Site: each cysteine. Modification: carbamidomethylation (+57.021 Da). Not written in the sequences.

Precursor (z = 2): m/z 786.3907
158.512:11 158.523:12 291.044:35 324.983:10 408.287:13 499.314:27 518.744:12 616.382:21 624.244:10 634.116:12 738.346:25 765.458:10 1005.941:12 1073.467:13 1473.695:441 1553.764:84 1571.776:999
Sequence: EAAATAGEKEDAPRR
Confidence: 60%
Alternatives: something else (40%)
Fragment matches: 499.314 (y4), 1073.467 (b11), 1571.776 (prec)

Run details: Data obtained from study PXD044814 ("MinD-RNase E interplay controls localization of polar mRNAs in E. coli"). In terms of species, the sample is from Escherichia coli. The sample: strain: chi1488 (minicell-producing); material: minicells (cell poles); extract: anti-GFP pull-down of MS2-GFP-bound RNA, on-bead tryptic digest. Protease for the digest: trypsin. Recorded on Q Exactive Plus. Note that fragments of known charge are reported as if singly charged.